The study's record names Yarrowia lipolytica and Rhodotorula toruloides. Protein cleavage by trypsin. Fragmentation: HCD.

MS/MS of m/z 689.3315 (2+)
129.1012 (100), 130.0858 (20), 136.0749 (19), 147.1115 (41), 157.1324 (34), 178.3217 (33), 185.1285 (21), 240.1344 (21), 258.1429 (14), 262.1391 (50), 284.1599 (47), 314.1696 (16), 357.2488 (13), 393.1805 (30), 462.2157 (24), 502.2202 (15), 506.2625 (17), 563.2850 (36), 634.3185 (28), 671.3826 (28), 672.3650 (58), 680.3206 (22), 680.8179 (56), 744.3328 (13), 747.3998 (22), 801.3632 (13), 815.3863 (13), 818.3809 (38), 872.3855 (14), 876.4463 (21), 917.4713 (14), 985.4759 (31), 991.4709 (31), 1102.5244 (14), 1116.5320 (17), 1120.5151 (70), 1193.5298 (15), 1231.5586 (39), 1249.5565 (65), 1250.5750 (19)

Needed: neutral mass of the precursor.
Subtract 1.00728 from the m/z and multiply the result by 2: 1376.648 Da.

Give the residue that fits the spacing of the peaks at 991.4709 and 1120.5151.
The match is glutamate (E): gap 129.0442, residue mass 129.0426.

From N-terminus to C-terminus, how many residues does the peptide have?
The peptide has 12 residues.

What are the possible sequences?
1. KEEDELAGLMDK, almost certain

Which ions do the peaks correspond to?
129.1012	y(1)-H2O
1120.5151	y(10)
1249.5565	y(11)
680.8179	precursor-NH3 2+
262.1391	y(2)
147.1115	y(1)
1231.5586	b(11)
563.2850	y(5)
157.1324	internal-LA-CO
991.4709	y(9)
985.4759	b(9)
393.1805	y(3)
634.3185	y(6)
747.3998	y(7)
680.3206	precursor-H2O 2+
240.1344	b(2)-H2O
185.1285	internal-LA
876.4463	y(8)
130.0858	y(1)-NH3
1116.5320	b(10)
506.2625	y(4)
314.1696	internal-ELA
502.2202	b(4)
1102.5244	y(10)-H2O
872.3855	b(8)
258.1429	b(2)
744.3328	b(6)
815.3863	b(7)